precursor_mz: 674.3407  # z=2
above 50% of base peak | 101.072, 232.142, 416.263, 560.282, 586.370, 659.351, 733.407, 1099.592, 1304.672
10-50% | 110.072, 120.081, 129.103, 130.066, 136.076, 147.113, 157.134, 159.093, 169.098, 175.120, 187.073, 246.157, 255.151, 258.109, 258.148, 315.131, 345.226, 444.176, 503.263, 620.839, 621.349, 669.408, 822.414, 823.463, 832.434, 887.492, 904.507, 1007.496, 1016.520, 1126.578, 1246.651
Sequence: TPDGYQQLAVQK
Reliability: possible
Observed mass: 1346.667 Da
Assigned peaks: imm Q 101.072; y1-H2O 129.103; imm Y 136.076; y1 147.113; y2-NH3 258.148; y11 1246.651

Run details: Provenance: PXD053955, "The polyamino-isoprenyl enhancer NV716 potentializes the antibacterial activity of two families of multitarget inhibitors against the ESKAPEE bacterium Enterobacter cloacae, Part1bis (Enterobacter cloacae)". Sample species: Enterobacter cloacae. Recorded for this sample: strain: ATCC 23355; material: cell lysate; extract: streptavidin enrichment of click-labelled proteins. The enzyme used for digestion was trypsin. MS/MS acquired on Q Exactive Plus. Multiply charged fragments may be listed at their singly charged m/z, since the data were charge-deconvoluted.